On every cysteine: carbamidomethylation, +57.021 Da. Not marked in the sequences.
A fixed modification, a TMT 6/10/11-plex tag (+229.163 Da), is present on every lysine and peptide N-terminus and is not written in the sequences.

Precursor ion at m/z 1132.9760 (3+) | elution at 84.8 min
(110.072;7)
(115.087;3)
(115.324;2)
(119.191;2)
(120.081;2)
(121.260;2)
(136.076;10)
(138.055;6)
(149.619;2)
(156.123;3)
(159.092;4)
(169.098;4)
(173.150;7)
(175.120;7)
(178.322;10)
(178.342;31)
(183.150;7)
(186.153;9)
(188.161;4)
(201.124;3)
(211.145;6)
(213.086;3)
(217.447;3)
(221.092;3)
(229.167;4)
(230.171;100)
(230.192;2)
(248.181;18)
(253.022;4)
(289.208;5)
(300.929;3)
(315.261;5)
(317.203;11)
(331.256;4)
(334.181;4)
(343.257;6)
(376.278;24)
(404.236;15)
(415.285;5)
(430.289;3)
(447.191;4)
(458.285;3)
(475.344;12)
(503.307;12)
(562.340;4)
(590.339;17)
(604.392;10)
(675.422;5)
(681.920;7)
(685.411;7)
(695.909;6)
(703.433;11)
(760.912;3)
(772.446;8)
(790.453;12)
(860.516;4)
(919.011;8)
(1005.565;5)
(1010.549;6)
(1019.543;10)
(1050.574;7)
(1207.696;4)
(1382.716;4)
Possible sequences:
1. SSVSLSWGKPAYDGGSPIIGYLVEVK (prob. 0.90)
Mods: only the fixed ones
Molecular formula: C149[13C]12H253N32[15N]3O44
Monoisotopic mass: 3395.8949 Da
Precursor error: +3.3 ppm
Matched intensity: 57%
Bonds covered: 12 of 25
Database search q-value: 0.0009
Source protein: Titin (TTN, Q8WZ42)
Position in protein: 20530-20555
Order not shown by the fragments: W7-K9, P10-D13, G14-S16, P17-V23
What each peak is:
136.076  imm Y
159.092  imm W
230.171  intact tag
289.208  a(1)
317.203  b(1)
334.181  int IGY
376.278  y(1)
404.236  b(2)
447.191  int PAYD
475.344  y(2)
503.307  b(3)
562.340  a(4)
590.339  b(4)
604.392  y(3)
685.411  b(5)-H2O
695.909  b(9)++
703.433  b(5)
772.446  b(6)-H2O
790.453  b(6)
919.011  b(13)++
1010.549  b(16)-H2O++
1019.543  b(16)++

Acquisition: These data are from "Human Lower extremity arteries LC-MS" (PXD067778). Sample source (organism): Homo sapiens. Experimental condition: material: lower extremity artery. The proteins had been digested by trypsin. Instrument: TripleTOF 5600, HCD.